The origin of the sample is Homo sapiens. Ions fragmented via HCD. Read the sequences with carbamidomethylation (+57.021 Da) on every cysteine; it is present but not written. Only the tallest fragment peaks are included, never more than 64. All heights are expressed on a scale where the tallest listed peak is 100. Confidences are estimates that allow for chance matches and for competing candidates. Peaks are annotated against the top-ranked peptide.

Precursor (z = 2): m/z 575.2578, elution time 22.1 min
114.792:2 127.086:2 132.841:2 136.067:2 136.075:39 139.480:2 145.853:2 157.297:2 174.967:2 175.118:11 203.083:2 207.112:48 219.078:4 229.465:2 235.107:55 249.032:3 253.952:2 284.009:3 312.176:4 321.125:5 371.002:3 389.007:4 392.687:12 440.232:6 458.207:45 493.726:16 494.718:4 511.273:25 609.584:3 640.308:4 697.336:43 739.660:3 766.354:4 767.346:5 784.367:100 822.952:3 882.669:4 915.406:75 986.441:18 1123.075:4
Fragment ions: y1 = 175.12; y2 = 312.18; y3 = 440.23; y4 = 511.27; y5 = 640.31; y6 = 697.34; y7 = 784.37; y7²⁺ = 392.69; y8 = 915.41; y8²⁺ = 458.21; y9 = 986.44; y9²⁺ = 493.73; b2 = 235.11; y7-H2O = 766.35; y7-NH3 = 767.35; a2 = 207.11; internal AM = 203.08; internal MS = 219.08; Y immonium = 136.08
Candidate: YAMSGEAQHR, probability 99%
Modified residues: none; Monoisotopic mass: 1148.5033 Da; Precursor mass error: -2.0 ppm; Intensity explained: 90%; Cleavages seen: 9 of 9; Source protein: Tetratricopeptide repeat protein 23-like (TTC23L, Q6PF05); Precursor neutral mass: 1148.501 Da; Order taken from the database: none